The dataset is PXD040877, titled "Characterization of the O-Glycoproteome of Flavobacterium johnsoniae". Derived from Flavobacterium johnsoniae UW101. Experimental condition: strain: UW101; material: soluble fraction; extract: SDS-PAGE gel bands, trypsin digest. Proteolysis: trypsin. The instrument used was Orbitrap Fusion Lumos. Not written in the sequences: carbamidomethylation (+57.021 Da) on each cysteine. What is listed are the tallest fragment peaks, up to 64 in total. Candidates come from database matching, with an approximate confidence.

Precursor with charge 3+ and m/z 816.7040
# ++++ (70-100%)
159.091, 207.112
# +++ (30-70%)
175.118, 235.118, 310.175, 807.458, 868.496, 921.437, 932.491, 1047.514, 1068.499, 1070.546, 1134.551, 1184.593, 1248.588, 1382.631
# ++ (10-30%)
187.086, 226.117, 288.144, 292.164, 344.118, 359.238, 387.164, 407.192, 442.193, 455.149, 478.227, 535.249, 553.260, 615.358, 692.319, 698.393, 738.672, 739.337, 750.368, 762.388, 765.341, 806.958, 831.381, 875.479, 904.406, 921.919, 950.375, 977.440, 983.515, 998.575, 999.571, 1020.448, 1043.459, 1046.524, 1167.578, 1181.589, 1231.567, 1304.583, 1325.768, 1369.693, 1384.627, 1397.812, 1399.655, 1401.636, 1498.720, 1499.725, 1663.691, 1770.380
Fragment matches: 207.112 -> a2 | 159.091 -> W immonium | 310.175 -> y2 | 1068.499 -> y8 | 1382.631 -> y10-NH3 | 921.437 -> y7 | 950.375 -> b8 | 292.164 -> y2-H2O | 1399.655 -> y10 | 977.440 -> y15-NH3++ | 1181.589 -> y9 | 1499.725 -> y11 isotope | 1043.459 -> y16++ | 738.672 -> y17+++ | 1498.720 -> y11 | 765.341 -> y6 | 478.227 -> b4 | 344.118 -> int(NND) | 904.406 -> y7-NH3 | 553.260 -> y4 | 407.192 -> y3-NH3 | 535.249 -> y4-H2O
Proposed sequence: AYKDENNDVW[Dioxidation]LFRPDENYK
Posterior probability: 90%
Formula: C109H154N28O37
Error: -5.2 ppm
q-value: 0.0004
Protein: Branched-chain-amino-acid aminotransferase (Fjoh_4770, A5FAK5)
Location: 79-97
Residues whose order the peaks leave open: A1-Y2, E5-D8, P14-D15, E16-N17, Y18-K19